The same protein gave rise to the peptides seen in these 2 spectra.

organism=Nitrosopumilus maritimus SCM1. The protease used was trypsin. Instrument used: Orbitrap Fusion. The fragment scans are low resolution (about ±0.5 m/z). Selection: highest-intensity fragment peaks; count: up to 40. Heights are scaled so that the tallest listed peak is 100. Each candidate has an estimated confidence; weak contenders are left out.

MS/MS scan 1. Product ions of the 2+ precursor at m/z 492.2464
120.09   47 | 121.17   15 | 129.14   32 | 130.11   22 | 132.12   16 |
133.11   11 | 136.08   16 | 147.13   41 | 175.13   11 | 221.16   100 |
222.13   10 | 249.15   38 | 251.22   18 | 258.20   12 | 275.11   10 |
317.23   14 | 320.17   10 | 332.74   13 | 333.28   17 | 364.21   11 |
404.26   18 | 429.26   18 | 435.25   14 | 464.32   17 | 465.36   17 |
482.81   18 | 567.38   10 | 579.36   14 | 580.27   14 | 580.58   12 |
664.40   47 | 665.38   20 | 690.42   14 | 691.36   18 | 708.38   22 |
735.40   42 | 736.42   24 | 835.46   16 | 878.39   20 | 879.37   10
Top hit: TFAPYAEGK
Est. probability: 98%
Also possible: nothing close
Annotated peaks:
ion	m/z
immonium F	120.09
y1-H2O	129.14
immonium Y	136.08
y1	147.13
a2	221.16
b2	249.15
b3	320.17
y6 2+	332.74
y3	333.28
y4	404.26
y5	567.38
y6	664.40
y6 isotope	665.38
y7	735.40
y7 isotope	736.42

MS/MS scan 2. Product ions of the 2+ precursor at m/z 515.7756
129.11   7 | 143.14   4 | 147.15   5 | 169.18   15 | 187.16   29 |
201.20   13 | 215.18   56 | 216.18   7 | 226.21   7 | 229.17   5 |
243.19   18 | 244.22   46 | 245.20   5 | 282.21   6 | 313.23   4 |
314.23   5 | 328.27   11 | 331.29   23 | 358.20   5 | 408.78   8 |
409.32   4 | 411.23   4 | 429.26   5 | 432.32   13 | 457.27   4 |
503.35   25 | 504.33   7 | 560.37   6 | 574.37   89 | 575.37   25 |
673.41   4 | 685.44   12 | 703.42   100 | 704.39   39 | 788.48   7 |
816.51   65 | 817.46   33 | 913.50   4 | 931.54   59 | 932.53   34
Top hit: VDIEAATSPK
Est. probability: 99%
Also possible: nothing close
Annotated peaks:
ion	m/z
y1-H2O	129.11
y1	147.15
a2	187.16
b2	215.18
y2-H2O	226.21
y5-H2O 2+	243.19
y2	244.22
y3-H2O	313.23
y3-NH3	314.23
b3	328.27
y3	331.29
y8 2+	408.78
a4	429.26
y4	432.32
b4	457.27
y5	503.35
y5 isotope	504.33
y6	574.37
y6 isotope	575.37
y7-H2O	685.44
y7	703.42
y7 isotope	704.39
y8	816.51
y8 isotope	817.46
y9-H2O	913.50
y9	931.54
y9 isotope	932.53

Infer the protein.
Peptidase (Nmar_1648, A9A1M9).

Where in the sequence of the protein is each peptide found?
VDIEAATSPK (176-185), TFAPYAEGK (266-274).

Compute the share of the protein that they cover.
In residues: 19 of 572, or 3%.